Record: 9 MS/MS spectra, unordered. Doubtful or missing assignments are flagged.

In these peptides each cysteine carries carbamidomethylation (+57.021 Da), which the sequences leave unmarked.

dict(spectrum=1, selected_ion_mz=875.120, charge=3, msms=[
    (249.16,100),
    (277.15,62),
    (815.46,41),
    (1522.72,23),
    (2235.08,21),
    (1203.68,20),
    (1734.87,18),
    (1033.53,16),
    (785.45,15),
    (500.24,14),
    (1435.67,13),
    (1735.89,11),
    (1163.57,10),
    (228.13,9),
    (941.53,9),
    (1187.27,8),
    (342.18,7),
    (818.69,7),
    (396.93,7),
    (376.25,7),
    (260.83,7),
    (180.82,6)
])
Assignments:
376.25  y3 +TKK
815.46  y7
1033.53  y9 +AM[Oxidation]
1435.67  y12 +CLE
1522.72  y13 +S
1734.87  y15 +LV
277.15  b2 +YL
249.16  a2
228.13  internal NI
342.18  internal NNI
Peptide matches:
1. YLISANNILVSCLEAM[Oxidation]PNLDTKK (confidence 90%)
Intensity explained: 69% | Cleavages seen: 7 of 22 | Organism: Flavobacterium johnsoniae

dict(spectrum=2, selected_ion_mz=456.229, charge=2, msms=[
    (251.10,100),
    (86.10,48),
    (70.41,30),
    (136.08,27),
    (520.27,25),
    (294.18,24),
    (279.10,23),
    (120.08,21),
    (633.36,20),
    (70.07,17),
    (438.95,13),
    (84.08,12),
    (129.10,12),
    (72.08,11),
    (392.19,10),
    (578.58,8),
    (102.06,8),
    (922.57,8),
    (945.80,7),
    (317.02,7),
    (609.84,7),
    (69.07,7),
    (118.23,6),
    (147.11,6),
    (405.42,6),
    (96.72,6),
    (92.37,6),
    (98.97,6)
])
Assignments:
147.11  y1 +K
294.18  y2 +F
520.27  y4 +PE
633.36  y5 +L
279.10  b2 +DY
392.19  b3 +L
129.10  y1-H2O
251.10  a2
70.07  imm. P
84.08  imm. K-NH3
86.10  imm. L/I
102.06  imm. E
120.08  imm. F
136.08  imm. Y
Peptide matches:
1. DYLPEFK (confidence 95%)
Intensity explained: 74% | Cleavages seen: 4 of 6 | Organism: Flavobacterium johnsoniae

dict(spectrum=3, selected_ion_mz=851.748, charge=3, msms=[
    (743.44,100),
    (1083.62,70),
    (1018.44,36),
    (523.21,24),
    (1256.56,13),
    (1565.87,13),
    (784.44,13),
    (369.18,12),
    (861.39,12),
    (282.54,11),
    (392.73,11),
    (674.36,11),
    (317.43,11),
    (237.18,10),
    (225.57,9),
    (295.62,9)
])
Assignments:
743.44  y7
1083.62  y11
Peptide matches:
1. SGNLNVDEFAFEM[Oxidation]PSGVPASLLSR (confidence 60%)

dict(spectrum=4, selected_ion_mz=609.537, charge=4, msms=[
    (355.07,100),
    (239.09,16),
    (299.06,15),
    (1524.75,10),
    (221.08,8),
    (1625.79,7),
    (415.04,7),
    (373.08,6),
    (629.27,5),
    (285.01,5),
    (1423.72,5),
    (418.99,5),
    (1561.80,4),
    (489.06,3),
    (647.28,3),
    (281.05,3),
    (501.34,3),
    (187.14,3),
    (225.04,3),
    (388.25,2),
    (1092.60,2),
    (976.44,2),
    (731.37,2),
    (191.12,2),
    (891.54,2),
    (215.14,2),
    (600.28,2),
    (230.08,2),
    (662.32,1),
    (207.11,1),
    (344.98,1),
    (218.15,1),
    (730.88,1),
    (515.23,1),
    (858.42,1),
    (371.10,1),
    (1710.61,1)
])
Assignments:
218.15  y2 +AK
388.25  y4 +GL
501.34  y5 +I
1092.60  y10
1423.72  y13 +TDD
1524.75  y14 +T
1625.79  y15 +T
647.28  b6
891.54  y9-CH4SO
1561.80  y15-CH4SO
515.23  b5-H2O
629.27  b6-H2O
Peptide matches:
1. QAAFDNYTTTDDHGM[Oxidation]HIIGLAK (confidence 90%)
Intensity explained: 19% | Cleavages seen: 8 of 21

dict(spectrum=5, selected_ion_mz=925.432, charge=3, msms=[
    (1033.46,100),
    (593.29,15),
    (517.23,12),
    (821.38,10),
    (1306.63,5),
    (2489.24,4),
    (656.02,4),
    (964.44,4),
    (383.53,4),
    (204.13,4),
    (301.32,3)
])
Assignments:
821.38  y15^2
1033.46  b19^2
Peptide matches:
1. [Gln->pyro-Glu]-QHLAYFGGFEIMQMAGGMLTAFENK (confidence 60%)

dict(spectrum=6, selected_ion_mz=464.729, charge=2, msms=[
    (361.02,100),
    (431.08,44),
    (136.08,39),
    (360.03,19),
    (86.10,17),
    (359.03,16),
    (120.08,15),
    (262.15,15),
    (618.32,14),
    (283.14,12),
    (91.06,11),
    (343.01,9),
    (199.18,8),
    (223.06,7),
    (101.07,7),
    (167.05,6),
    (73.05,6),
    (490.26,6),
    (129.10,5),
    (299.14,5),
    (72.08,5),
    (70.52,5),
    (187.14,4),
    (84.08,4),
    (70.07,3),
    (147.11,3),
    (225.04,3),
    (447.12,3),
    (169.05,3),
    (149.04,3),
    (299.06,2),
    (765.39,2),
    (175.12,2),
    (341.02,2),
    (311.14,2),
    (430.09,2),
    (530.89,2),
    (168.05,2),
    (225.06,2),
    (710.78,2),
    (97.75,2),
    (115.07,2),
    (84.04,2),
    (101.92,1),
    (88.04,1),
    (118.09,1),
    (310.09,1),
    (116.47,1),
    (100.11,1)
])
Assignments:
175.12  y1 +R
262.15  y2 +S
490.26  y4 +LD
618.32  y5 +Q
765.39  y6 +F
311.14  b2 +YF
283.14  a2
84.04  imm. Q-NH3
86.10  imm. L/I
88.04  imm. D
101.07  imm. Q
120.08  imm. F
136.08  imm. Y
Peptide matches:
1. YFQLDSR (confidence 99%)
Intensity explained: 31% | Cleavages seen: 5 of 6 | Organism: Flavobacterium johnsoniae

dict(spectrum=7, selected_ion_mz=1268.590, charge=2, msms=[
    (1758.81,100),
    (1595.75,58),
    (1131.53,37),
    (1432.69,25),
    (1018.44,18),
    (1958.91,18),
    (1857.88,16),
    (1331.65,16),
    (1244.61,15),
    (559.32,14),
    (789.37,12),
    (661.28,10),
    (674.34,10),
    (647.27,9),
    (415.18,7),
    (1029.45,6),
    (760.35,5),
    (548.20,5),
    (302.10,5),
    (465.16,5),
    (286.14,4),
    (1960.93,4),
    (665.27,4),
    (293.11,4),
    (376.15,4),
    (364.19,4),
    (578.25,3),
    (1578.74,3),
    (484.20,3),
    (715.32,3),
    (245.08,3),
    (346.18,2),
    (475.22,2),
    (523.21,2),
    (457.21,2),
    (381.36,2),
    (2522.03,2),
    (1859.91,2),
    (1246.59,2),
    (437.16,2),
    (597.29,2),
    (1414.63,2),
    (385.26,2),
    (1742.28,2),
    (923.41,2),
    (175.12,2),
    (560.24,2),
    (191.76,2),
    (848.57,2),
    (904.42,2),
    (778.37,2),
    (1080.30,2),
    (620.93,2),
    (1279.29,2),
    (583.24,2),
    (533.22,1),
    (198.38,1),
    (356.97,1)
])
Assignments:
175.12  y1 +R
385.26  y3 +PL
559.32  y5 +SS
674.34  y6 +D
789.37  y7 +D
1018.44  y9 +ND
1131.53  y10 +L
1244.61  y11 +I
1331.65  y12 +S
1432.69  y13 +T
1595.75  y14 +Y
1758.81  y15 +Y
1857.88  y16 +V
286.14  b3 +IGD
415.18  b4 +E
578.25  b5 +Y
778.37  b7 +TV
1578.74  y14-NH3
560.24  b5-H2O
661.28  b6-H2O
760.35  b7-H2O
923.41  b8-H2O
245.08  internal DE
293.11  internal EY
302.10  internal GDE
346.18  internal YTV-H2O
364.19  internal YTV
465.16  internal GDEY
Peptide matches:
1. IGDEYTVYYTSILNDDDSSPLR (confidence 99%)
Intensity explained: 80% | Cleavages seen: 16 of 21

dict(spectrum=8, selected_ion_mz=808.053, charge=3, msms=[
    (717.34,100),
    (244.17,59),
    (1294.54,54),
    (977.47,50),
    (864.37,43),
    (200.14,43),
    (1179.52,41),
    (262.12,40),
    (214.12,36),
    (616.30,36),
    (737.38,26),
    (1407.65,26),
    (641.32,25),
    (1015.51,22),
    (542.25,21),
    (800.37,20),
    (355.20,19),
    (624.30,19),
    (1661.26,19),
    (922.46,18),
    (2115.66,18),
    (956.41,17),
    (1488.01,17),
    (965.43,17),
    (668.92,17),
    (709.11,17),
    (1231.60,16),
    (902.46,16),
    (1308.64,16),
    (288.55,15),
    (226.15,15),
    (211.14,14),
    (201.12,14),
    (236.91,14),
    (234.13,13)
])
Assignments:
244.17  y2 +PK
616.30  y6
717.34  y7 +T
864.37  y8 +M[Oxidation]
977.47  y9 +L
1179.52  y11 +SD
1294.54  y12 +D
1407.65  y13 +I
214.12  b2 +VN
641.32  b6
1015.51  b9 +IFN
226.15  y2-H2O
355.20  y3-H2O
542.25  y5-NH3
800.37  y8-CH4SO
624.30  b6-NH3
737.38  b7-NH3
262.12  internal FN
Peptide matches:
1. VNEANLIFNIDSDLM[Oxidation]TGADEPK (confidence 90%)
Intensity explained: 69% | Cleavages seen: 10 of 21 | Organism: Flavobacterium johnsoniae

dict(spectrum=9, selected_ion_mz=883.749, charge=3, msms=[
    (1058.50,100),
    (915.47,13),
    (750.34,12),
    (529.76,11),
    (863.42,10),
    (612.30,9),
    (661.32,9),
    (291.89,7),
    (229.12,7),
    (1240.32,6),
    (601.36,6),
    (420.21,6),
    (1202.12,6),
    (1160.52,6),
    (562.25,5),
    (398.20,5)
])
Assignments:
562.25  y5
661.32  y6 +V
1058.50  y10
529.76  y10^2
1160.52  y23^2
229.12  b2 +DL
612.30  b7-H2O
398.20  internal PSVN
Peptide matches:
1. DLTTAGASASDIM[Oxidation]NNIPSVNVDQDGK (confidence 60%)

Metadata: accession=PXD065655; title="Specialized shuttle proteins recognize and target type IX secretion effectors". Sample origin: Flavobacterium johnsoniae. Proteolytic enzyme: trypsin. The instrument used was Q Exactive Plus. Peaks come from MaxQuant's processed lists, in which most multiply charged fragments are given as 1+.